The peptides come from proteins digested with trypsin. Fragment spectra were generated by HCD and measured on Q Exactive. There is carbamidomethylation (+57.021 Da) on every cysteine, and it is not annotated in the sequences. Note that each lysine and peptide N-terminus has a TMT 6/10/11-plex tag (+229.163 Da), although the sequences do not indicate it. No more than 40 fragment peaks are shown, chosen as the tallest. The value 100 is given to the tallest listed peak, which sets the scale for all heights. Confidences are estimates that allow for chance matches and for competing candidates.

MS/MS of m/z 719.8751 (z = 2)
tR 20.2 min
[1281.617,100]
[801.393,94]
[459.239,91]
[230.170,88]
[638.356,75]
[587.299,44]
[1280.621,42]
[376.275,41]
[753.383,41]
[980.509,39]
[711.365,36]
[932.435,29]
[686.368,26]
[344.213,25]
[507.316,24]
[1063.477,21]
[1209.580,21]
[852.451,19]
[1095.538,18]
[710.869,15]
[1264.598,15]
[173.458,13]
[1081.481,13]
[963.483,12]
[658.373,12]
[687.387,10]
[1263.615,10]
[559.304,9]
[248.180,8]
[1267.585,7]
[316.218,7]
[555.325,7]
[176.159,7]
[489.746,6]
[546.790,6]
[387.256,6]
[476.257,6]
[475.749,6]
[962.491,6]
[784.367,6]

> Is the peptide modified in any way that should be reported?
No, none.

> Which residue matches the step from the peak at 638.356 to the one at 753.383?
gap=115.027; residue=aspartate (D); residue mass=115.027

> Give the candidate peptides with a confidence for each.
1) NDQVDMMK | 99%

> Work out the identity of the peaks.
whole tag: 230.170
a1+: 316.218
b1+: 344.213
y1+: 376.275
b2+: 459.239
y2+: 507.316
a3+: 559.304
b3+: 587.299
y3+: 638.356
a4+: 658.373
b4+: 686.368
precursor-H2O++: 710.869
precursor-NH3++: 711.365
y4+: 753.383
b5-NH3+: 784.367
b5+: 801.393
y5+: 852.451
b6+: 932.435
y6-H2O+: 962.491
y6-NH3+: 963.483
y6+: 980.509
b7+: 1063.477
y7+: 1095.538

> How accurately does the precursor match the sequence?
Error -0.4 ppm vs. calculated m/z 719.8754.

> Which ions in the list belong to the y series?
y1, y2, y3, y4, y5, y6 and y7.

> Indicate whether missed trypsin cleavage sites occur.
Missed cleavages: none.

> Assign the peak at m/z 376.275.
The peak at m/z 376.275 is assigned to y1+, which represents the last residue (K), charge 1+.